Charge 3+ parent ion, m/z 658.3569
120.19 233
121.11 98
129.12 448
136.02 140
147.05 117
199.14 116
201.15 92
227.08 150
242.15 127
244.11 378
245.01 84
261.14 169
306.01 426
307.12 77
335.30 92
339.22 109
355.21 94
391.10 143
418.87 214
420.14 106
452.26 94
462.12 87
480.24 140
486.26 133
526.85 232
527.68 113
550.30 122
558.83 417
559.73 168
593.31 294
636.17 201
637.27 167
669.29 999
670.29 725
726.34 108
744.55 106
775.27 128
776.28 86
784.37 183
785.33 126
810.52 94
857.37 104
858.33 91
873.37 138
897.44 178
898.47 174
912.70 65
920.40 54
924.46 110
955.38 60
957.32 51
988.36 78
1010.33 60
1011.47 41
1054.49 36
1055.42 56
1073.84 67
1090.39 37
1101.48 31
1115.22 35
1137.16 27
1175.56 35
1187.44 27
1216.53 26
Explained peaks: 147.05 = y1, 244.11 = y2, 873.37 = y8, 558.83 = y10(2+), 480.24 = b5, 593.31 = b6, 857.37 = b8, 227.08 = y2-17, 355.21 = y3-17, 452.26 = a5, 129.12 = b2 or y1-18, 726.34 = b7-18 or y7
Interpretation: AGTHILC(+47.98)IKDM(+15.99)AGLLKPK
Certainty: very likely
Competing matches: nothing close
Molecular formula: C85H149N23O26S2; Theoretical neutral mass: 1972.0486 Da; Precursor error: +0.2 ppm; Cleavages seen: 6 of 17; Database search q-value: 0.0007; Neutral mass: 1972.049 Da; Residues whose order the peaks leave open: A1-I5, C7-I8, K9-D10, M11-K16

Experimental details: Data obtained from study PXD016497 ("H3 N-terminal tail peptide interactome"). Species sampled: Xenopus laevis. Conditions of this sample: material: egg extract; extract: biotinylated H3.3 N-terminal tail peptide pull-down, streptavidin beads. Proteolysis was carried out with trypsin. The mass spectrometer used was Orbitrap Fusion, with HCD as the fragmentation method. Fragment tolerance: 0.5 m/z.